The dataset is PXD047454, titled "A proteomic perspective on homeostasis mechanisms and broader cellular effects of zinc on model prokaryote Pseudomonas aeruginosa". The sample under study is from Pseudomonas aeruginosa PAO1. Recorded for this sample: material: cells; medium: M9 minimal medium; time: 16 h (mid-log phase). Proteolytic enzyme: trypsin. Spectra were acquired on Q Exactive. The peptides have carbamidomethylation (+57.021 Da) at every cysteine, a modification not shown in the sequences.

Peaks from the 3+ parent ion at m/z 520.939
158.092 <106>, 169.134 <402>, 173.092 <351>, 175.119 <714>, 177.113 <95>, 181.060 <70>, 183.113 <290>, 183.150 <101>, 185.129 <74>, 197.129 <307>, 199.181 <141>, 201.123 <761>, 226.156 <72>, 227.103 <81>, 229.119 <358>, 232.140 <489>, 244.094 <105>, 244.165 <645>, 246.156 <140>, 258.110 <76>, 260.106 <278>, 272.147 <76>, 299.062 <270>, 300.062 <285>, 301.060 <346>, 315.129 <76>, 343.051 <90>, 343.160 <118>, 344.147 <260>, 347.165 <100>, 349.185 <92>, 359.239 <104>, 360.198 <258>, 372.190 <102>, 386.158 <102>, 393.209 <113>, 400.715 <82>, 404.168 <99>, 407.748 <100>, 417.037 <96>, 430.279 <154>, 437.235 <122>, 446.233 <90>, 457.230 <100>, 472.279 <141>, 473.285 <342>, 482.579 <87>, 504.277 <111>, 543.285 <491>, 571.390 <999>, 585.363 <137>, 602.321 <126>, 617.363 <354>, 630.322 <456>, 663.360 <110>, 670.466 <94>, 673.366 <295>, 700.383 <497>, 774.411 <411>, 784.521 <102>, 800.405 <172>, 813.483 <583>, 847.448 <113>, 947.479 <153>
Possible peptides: {"MQLSSLTAVSPVDGR": "99%"}
PTMs: none
Chemical formula: C65H113N19O23S
Bonds covered: 8 of 14
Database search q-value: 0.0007
Source protein: Adenylosuccinate lyase (purB, Q9I0K9)
Location: 1-15
Neutral mass: 1559.795 Da
Annotated peaks: 158.092 [y1-NH3]; 175.119 [y1]; 232.140 [y2]; 260.106 [b2]; 272.147 [y5^2]; 347.165 [y3]; 400.715 [y8^2]; 446.233 [y4]; 543.285 [y5]; 630.322 [y6]